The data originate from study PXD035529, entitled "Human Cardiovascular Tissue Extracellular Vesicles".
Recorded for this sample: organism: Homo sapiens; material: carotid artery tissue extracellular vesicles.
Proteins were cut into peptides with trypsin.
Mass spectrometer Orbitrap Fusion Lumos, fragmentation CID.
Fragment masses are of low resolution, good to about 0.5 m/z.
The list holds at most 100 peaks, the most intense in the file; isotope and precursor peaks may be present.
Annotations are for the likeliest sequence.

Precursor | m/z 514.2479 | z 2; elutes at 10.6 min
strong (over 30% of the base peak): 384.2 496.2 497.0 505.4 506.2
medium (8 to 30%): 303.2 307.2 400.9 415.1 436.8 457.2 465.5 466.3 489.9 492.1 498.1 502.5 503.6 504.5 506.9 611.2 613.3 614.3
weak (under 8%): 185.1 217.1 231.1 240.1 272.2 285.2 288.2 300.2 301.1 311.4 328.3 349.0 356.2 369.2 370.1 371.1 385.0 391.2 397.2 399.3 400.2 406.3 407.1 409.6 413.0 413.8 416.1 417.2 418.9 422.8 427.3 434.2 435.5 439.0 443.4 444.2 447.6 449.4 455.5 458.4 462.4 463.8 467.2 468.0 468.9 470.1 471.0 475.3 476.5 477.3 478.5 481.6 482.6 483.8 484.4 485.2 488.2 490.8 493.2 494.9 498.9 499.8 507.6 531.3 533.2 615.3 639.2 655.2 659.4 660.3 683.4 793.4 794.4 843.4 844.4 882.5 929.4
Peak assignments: 272.2 y2 +PR, 369.2 y3 +P, 613.3 y5 +PM(ox), 307.2 y5 2+, 843.4 y7 +TE, 185.1 b2 +SP, 415.1 b4 +TE, 659.4 b6 +PM(ox), 397.2 b4-H2O, 505.4 parent-H2O 2+, 844.4 y7 isotope
Top hit: SPTEPM(ox)PPR, probable, 95%
Elemental formula: C43H70N12O15S
Theoretical neutral mass: 1026.4804 Da
Error: +0.8 ppm
Explained intensity: 19%
Bond coverage: 4 of 8
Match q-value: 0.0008
Protein: Endosialin (CD248, Q9HCU0)
Residues: 736-744
Observed mass: 1026.481 Da